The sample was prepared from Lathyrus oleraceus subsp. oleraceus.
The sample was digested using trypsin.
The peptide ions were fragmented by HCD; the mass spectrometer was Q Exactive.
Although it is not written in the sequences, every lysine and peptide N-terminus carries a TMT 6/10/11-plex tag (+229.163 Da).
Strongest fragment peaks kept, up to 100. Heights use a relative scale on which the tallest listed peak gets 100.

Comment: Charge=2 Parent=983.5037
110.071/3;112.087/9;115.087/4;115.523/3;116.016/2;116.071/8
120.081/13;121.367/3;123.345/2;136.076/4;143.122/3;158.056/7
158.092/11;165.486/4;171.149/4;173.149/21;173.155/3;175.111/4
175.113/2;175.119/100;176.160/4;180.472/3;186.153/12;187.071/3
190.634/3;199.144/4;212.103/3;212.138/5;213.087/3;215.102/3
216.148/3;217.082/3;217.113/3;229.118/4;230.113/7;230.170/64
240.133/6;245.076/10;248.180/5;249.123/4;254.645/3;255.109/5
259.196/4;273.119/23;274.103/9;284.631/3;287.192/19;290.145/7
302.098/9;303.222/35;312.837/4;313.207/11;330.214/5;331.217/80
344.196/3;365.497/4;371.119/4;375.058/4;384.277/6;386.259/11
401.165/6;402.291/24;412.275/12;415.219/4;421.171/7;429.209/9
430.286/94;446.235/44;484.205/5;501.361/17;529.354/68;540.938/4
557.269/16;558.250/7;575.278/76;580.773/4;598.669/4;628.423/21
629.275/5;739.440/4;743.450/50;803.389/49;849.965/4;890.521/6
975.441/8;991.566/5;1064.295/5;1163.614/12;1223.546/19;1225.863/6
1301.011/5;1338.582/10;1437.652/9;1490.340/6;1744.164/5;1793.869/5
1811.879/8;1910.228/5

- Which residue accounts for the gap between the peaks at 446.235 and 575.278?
  The gap is 129.043, which matches glutamate (E), residue mass 129.043.

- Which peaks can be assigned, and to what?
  [(175.119, "y1 +R"), (290.145, "y2 +D"), (446.235, "y4 +GV"), (575.278, "y5 +E"), (803.389, "y7 +LD"), (975.441, "y9 +GD"), (1223.546, "y11 +FT"), (1338.582, "y12 +D"), (1437.652, "y13 +V"), (331.217, "b1 +T"), (430.286, "b2 +V"), (529.354, "b3 +V"), (628.423, "b4 +V"), (743.450, "b5 +D"), (890.521, "b6 +F"), (991.566, "b7 +T"), (1163.614, "b9 +GD"), (158.092, "y1-NH3"), (273.119, "y2-NH3"), (429.209, "y4-NH3"), (557.269, "y5-H2O"), (558.250, "y5-NH3"), (412.275, "b2-H2O"), (303.222, "a1"), (402.291, "a2"), (501.361, "a3"), (171.149, "int. VV-CO"), (187.071, "int. EG"), (199.144, "int. VV"), (215.102, "int. VD"), (217.082, "int. DE-CO"), (229.118, "int. DL"), (245.076, "int. DE"), (249.123, "int. FT"), (274.103, "int. TGD"), (302.098, "int. DEG"), (401.165, "int. GDLD"), (421.171, "int. DFTG"), (112.087, "R-NH3 immonium"), (120.081, "F immonium"), (230.170, "intact tag")]

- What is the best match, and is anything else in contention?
  - TVVVDFTGDLDEGVDR: firm

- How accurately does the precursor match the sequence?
  Calculation gives m/z 983.5020, hence an error of +1.8 ppm.

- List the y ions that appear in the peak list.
  y1, y2, y4, y5, y7, y9, y11, y12 and y13.

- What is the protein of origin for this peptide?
  Very-long-chain 3-oxoacyl-CoA reductase 1 (KIW84_052811, A0A9D4WR45, Pisum sativum), residues 108 to 123.